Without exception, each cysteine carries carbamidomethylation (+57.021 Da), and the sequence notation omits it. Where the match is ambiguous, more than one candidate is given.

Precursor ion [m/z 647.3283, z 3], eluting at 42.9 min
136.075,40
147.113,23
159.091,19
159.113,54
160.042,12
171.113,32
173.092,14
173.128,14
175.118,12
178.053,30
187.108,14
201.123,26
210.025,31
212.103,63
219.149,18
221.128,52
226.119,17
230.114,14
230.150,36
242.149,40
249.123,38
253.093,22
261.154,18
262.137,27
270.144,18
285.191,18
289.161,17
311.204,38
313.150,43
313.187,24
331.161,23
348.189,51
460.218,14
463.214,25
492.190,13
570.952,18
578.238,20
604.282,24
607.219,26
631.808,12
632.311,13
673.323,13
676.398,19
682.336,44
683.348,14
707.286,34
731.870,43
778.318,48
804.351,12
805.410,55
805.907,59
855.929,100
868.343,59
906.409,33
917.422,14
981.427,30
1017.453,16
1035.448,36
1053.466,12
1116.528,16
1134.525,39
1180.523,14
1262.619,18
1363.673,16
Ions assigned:
y1: 147.11
internal VT-28: 173.13
internal VT: 201.12
b2-18: 212.10
internal TF-28: 221.13
b2: 230.11
internal TK: 230.15
internal TF: 249.12
y2: 261.15
b3-18: 313.15
b3: 331.16
y3: 348.19
b4-18: 460.22
y4: 463.21
y15^3: 570.95
y5: 578.24
y11^2: 631.81
y11^2+i: 632.31
y12-18^2: 673.32
y12^2: 682.34
y6: 707.29
y13^2: 731.87
y7: 778.32
y14^2: 805.41
y14^2+i: 805.91
y15^2: 855.93
y8: 906.41
y9-18: 1017.45
y9: 1035.45
y10-18: 1116.53
y10: 1134.53
y11: 1262.62
y12: 1363.67
ID: [Carbamyl]-SVTFVTKVEKAEDDSNK
ID confidence: fairly confident
Mods: carbamylation on the N-terminus; Chemical formula: C82H134N22O32; Monoisotopic mass: 1938.9535 Da; Intensity explained: 59%; Cleavages seen: 15 of 16; Order not shown by the fragments: S1-V2

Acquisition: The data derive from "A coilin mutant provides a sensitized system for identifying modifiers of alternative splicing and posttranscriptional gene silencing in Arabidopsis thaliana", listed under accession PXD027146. The material is from Arabidopsis thaliana. The peptides result from digestion with trypsin. Instrument used: Q Exactive. Fragmentation used: HCD.